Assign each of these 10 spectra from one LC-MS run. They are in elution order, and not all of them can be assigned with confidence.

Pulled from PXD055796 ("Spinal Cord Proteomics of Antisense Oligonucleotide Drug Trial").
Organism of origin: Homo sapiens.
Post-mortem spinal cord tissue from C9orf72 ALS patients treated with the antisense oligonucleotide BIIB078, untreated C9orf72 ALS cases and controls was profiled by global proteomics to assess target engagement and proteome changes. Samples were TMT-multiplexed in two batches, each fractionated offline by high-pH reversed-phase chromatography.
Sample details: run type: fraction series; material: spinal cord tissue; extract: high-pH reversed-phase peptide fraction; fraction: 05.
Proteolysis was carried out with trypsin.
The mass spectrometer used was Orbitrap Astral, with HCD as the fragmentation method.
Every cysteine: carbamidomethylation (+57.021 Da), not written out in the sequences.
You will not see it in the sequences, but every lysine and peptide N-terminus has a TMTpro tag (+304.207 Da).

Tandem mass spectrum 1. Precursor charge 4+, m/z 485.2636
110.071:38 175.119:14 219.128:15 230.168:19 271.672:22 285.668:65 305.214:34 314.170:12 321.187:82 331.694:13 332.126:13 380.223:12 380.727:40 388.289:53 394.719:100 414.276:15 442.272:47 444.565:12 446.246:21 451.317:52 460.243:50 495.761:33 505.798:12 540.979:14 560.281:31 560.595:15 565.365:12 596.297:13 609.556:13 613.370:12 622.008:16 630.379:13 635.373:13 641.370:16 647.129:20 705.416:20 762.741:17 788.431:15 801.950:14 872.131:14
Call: HQAFMAELASN(-nh3)K (0.50)
Matched peaks: b4(2+) at 394.72, b3(2+) at 321.19, b2(2+) at 285.67, y1 at 451.32, b5(2+) at 460.24, b1 at 442.27, immonium H at 110.07, tag ion at 305.21, b6(2+) at 495.76, b7(2+) at 560.28, b3 at 641.37, b4 at 788.43, a1 at 414.28, y3 at 635.37, internal MAE at 332.13, internal AEL at 314.17, a3 at 613.37

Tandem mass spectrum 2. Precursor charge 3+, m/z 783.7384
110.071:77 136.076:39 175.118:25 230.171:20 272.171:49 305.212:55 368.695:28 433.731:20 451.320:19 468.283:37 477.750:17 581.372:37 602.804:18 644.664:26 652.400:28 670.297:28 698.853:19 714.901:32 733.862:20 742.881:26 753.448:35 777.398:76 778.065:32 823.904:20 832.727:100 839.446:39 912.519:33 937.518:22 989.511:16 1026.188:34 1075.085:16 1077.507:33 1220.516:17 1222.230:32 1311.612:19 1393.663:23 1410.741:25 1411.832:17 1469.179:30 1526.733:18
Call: YLATASTMDHARHGFLPR selected as M+1 (0.65)
Matched peaks: immonium H at 110.07, prec-18(3+) at 777.40, tag ion at 305.21, y2 at 272.17, immonium Y at 136.08, b2 at 581.37, b1 at 468.28, b4 at 753.45, b3 at 652.40, y1 at 175.12, b11(2+) at 733.86

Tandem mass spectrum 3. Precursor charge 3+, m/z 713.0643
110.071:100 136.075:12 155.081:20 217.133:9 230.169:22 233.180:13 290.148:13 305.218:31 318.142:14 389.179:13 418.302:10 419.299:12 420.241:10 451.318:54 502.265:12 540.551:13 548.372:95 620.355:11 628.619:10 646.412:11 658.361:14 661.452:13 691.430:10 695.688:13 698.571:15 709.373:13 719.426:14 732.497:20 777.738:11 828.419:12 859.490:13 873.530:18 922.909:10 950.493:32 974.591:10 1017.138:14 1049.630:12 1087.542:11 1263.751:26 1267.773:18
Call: SIDVACHPGYALPK selected as M+1 (0.99)
Intensity explained: 58%
Matched peaks: immonium H at 110.07, y2 at 548.37, y1 at 451.32, b6 at 950.49, y4 at 732.50, internal PG at 155.08, internal PGY at 318.14, b4 at 719.43, y3 at 661.45, y10(2+) at 709.37, internal PGYA at 389.18, internal PGYAL at 502.27, y7 at 1049.63, immonium Y at 136.08, b7 at 1087.54, b3 at 620.36, a4 at 691.43

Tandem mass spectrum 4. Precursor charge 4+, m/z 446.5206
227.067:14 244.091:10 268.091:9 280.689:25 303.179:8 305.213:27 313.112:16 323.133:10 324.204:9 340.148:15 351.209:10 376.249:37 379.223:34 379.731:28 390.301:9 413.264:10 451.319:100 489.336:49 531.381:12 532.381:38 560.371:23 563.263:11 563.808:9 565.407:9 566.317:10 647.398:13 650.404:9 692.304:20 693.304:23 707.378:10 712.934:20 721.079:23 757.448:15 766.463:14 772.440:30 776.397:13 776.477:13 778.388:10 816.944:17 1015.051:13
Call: ALASQLQDSLK selected as M+1 (0.99)
Intensity explained: 41%
Matched peaks: y1 at 451.32, b2 at 489.34, a3 at 532.38, b1 at 376.25, tag ion at 305.21, b3 at 560.37, b5-18 at 757.45, y4 at 766.46, b4 at 647.40

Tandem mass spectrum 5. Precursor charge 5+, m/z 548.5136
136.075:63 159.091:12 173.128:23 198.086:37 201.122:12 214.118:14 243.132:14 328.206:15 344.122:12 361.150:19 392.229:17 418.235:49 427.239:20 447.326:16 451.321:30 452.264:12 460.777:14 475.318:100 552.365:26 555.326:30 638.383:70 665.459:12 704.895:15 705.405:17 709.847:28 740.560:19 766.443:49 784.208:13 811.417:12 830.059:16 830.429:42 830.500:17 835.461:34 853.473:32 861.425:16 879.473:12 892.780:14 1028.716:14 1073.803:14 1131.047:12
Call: KEENLADWYSQVITK selected as M+2 (0.80)
Matched peaks: b6-18(2+) at 638.38, immonium Y at 136.08, b4(2+) at 555.33, y1 at 451.32, y2 at 552.37, b7(2+) at 704.90, immonium W at 159.09, y3 at 665.46, b9(2+) at 879.47

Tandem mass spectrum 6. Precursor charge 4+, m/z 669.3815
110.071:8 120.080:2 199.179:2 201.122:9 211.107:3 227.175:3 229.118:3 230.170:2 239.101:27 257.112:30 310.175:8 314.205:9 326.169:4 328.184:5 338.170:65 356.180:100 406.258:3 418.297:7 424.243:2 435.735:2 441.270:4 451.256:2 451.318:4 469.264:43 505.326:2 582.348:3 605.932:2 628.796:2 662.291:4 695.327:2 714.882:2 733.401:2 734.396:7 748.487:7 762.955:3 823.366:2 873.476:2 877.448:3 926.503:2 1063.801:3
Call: TVNDLSSQLSPLDLHPSLK selected as M+2 (0.60)
Matched peaks: immonium H at 110.07, b4 at 734.40, y4 at 748.49, y1 at 451.32, b1 at 406.26, b2 at 505.33

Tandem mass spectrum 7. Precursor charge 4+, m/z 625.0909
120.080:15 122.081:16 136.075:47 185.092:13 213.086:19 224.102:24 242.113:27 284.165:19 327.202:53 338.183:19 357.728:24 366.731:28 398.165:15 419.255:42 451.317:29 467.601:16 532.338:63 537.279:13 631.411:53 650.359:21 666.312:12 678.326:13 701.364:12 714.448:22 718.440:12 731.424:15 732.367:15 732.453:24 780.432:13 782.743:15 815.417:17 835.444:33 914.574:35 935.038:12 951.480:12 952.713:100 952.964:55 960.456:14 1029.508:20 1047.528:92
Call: NLVTISYPSGIPDGQLQAYR selected as M+1 (0.99)
Intensity explained: 54%
Matched peaks: y9 at 1047.53, b2 at 532.34, b3 at 631.41, immonium Y at 136.08, b1 at 419.26, b6-18 at 914.57, y7 at 835.44, internal PSG at 242.11, internal PSG-18 at 224.10, b4 at 732.45, b4-18 at 714.45, y5 at 650.36, y9-18 at 1029.51, y2 at 338.18, internal PD at 213.09, internal PDGQ at 398.17, internal PS at 185.09, y4 at 537.28, y13(2+) at 701.36

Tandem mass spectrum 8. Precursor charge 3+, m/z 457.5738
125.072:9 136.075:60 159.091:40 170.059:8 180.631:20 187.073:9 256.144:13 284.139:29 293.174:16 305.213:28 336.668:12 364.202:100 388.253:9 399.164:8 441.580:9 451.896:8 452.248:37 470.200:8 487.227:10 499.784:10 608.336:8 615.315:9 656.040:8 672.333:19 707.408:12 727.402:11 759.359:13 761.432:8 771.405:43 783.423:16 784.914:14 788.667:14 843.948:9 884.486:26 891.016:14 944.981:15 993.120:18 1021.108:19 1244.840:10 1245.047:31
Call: M(ox)YGVLPWNA (0.99)
Intensity explained: 42%
Matched peaks: immonium Y at 136.08, b4 at 771.41, immonium W at 159.09, b1 at 452.25, tag ion at 305.21, b5 at 884.49, b3 at 672.33, b4-64 at 707.41, y4 at 487.23, b2 at 615.32, y2-17 at 187.07, b3-64 at 608.34, prec-17(3+) at 451.90, y4-17 at 470.20

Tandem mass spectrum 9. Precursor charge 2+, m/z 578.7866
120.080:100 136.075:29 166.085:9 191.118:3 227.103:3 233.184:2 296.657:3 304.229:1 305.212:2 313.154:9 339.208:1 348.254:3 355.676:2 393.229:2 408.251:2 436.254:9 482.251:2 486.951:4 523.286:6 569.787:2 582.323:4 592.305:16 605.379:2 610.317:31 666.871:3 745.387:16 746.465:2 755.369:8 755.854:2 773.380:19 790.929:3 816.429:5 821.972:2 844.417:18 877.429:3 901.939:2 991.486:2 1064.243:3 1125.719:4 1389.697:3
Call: MSSYAFF (0.99)
Intensity explained: 81%
Matched peaks: immonium F at 120.08, b3 at 610.32, immonium Y at 136.08, b4 at 773.38, b5 at 844.42, b3-18 at 592.31, a4 at 745.39, b1 at 436.25, y1 at 166.09, y2 at 313.15, b4-18 at 755.37, b2 at 523.29, a3 at 582.32, b6 at 991.49, tag ion at 305.21

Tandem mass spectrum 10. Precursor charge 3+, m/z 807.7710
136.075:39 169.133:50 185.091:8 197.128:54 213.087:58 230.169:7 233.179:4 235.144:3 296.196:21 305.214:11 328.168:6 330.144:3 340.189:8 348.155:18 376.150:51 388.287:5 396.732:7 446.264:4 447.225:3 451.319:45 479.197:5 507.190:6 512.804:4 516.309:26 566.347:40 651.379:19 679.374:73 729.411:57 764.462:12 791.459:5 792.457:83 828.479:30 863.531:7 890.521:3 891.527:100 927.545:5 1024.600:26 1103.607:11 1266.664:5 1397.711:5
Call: PNYIVPDYMPVVYDK (0.99)
Intensity explained: 92%
Matched peaks: b5 at 891.53, b4 at 792.46, b3 at 679.37, internal PD at 213.09, y3 at 729.41, internal VP at 197.13, internal PDY at 376.15, internal VP-28 at 169.13, y1 at 451.32, y2 at 566.35, immonium Y at 136.08, y4 at 828.48, b2 at 516.31, y6 at 1024.60, internal PVV at 296.20, a3 at 651.38, a4 at 764.46, tag ion at 305.21, b7 at 1103.61, internal PD-28 at 185.09, a5 at 863.53, internal PDYM at 507.19, internal MPV at 328.17, b9 at 1397.71, y5 at 927.55, b8 at 1266.66, y6(2+) at 512.80